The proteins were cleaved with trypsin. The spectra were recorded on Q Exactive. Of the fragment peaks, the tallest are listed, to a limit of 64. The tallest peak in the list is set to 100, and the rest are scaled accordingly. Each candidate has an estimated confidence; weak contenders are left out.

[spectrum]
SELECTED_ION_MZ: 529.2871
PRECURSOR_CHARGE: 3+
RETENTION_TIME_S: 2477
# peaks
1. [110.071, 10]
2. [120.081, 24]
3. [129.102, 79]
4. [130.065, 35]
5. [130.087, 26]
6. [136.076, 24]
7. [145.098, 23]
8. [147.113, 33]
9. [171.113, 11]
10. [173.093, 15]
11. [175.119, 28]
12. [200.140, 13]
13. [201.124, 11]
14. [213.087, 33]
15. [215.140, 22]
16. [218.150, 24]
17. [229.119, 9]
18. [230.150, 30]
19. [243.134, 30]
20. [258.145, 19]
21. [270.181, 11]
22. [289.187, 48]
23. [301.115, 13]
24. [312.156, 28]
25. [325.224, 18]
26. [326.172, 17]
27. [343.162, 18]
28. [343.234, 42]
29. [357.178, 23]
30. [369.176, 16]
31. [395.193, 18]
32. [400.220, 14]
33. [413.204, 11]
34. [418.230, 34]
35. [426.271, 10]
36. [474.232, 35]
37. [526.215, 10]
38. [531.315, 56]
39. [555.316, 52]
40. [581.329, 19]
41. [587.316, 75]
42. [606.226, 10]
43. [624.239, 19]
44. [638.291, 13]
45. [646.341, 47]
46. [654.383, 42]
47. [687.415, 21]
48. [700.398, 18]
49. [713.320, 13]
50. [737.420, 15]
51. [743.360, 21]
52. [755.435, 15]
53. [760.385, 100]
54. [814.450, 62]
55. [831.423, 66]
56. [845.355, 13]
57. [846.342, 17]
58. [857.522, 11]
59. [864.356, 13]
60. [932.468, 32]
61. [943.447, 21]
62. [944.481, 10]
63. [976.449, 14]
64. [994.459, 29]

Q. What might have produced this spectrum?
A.
- TKLPDVTANDLEAAK | high, 99%

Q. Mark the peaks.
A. {"147.113": "y1", "218.150": "y2", "289.187": "y3", "145.098": "y3 2+", "418.230": "y4", "531.315": "y5", "646.341": "y6", "760.385": "y7", "831.423": "y8", "932.468": "y9", "230.150": "b2", "343.234": "b3", "555.316": "b5", "654.383": "b6", "755.435": "b7", "129.102": "y1-H2O", "130.087": "y1-NH3", "200.140": "y2-H2O", "201.124": "y2-NH3", "400.220": "y4-H2O", "743.360": "y7-NH3", "325.224": "b3-H2O", "737.420": "b7-H2O", "173.093": "TA internal", "213.087": "PD internal", "215.140": "LE-CO internal", "229.119": "DL internal", "243.134": "LE internal", "301.115": "AND internal", "312.156": "PDV internal", "326.172": "LPD internal", "343.162": "NDL internal", "413.204": "PDVT internal"}

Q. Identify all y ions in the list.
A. y1, y2, y3, y4, y5, y6, y7, y8 and y9.